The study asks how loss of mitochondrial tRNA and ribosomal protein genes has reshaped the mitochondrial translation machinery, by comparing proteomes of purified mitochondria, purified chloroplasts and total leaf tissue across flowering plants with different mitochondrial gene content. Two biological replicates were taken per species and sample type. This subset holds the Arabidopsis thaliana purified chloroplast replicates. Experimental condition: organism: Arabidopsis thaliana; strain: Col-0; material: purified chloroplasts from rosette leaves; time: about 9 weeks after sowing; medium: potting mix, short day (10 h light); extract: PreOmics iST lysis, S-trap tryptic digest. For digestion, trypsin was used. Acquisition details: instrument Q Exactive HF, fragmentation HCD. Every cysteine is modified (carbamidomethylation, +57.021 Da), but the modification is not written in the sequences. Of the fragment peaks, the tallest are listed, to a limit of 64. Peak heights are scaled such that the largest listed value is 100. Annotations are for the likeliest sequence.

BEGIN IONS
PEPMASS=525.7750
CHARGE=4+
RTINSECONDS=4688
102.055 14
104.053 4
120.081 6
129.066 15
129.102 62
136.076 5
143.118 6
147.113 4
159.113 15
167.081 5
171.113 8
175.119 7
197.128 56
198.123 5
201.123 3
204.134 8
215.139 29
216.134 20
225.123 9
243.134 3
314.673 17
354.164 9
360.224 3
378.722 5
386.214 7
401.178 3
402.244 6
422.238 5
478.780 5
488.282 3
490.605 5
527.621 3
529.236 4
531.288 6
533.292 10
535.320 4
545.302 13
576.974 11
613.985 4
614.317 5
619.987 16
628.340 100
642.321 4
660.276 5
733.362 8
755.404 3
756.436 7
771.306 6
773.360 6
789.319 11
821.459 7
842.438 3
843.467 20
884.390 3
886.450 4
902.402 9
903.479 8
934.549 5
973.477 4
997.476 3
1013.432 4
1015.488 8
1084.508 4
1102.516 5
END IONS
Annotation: 175.119 y1+ +R | 402.244 y3+ +NI | 531.288 y4+ +E | 628.340 y5+ +P | 314.673 y5++ | 756.436 y6+ +K | 378.722 y6++ | 843.467 y7+ +S | 422.238 y7++ | 478.780 y8++ +L | 535.320 y9++ +L | 490.605 y12+++ +RED | 533.292 y13+++ +Q | 576.974 y14+++ +M | 619.987 y15+++ +E | 243.134 b2+ +EI | 225.123 b2-H2O+ | 354.164 b3-H2O+ | 1013.432 b8-H2O+ | 102.055 a1+ | 215.139 a2+ | 198.123 int. SK-H2O | 201.123 int. LS | 216.134 int. SK | 401.178 int. RED | 529.236 int. QRED | 104.053 immonium M
Best match: EIEMQREDLLSKPENIR
P(correct): 99%
Alternative assignments: n/a
Molecular formula: C88H150N26O31S | Theoretical neutral mass: 2099.0681 Da | Share of listed intensity explained: 50% | Backbone bonds with an ion: 12 of 16 | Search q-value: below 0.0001 | Order not fixed by the main ion series: E1-I2, R6-D8, N15-I16